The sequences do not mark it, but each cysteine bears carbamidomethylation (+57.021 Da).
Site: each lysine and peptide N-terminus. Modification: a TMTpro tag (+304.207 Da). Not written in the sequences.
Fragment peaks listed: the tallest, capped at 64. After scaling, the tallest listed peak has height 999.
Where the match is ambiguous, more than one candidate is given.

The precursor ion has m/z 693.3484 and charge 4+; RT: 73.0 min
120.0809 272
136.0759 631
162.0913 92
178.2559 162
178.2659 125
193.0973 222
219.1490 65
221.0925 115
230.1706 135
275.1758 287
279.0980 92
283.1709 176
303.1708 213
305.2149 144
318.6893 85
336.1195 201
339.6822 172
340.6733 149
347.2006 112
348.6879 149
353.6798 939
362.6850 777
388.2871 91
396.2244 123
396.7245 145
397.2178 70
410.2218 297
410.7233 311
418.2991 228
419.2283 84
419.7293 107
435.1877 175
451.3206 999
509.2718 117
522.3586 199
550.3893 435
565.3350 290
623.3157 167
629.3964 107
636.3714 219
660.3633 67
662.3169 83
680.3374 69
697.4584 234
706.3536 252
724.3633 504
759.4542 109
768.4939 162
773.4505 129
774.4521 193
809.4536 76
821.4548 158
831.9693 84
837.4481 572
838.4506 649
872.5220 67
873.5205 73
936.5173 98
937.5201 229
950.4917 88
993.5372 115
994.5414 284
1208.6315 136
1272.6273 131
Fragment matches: 451.3206 y1 +K; 550.3893 y2 +V; 697.4584 y3 +F; 768.4939 y4 +A; 418.2991 b1 +L; 565.3350 b2 +M[Oxidation]; 636.3714 b3 +A; 821.4548 b5 +GQ; 950.4917 b6 +E; 629.3964 b4-CH4SO; 120.0809 immonium F; 136.0759 immonium Y; 305.2149 whole tag
Candidate peptides: {"LM[Oxidation]AGQEDSNGCINYEAFVK": 0.99}
Chemical formula: C107[13C]14H190N26[15N]4O39S2; Theoretical neutral mass: 2769.3599 Da; Intensity explained: 28%; Bonds covered: 9 of 18; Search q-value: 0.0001; Source protein: Myosin light chain 3 (Myl3, P09542); Protein's organism: Mus musculus; Order taken from the database: G4-Q5, D7-E15

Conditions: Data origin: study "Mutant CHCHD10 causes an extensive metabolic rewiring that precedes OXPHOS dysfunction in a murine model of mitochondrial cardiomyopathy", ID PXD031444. Organism(s): Mus musculus. The sample: material: heart. Proteins were proteolysed with trypsin. Acquisition: HCD on Orbitrap Fusion Lumos.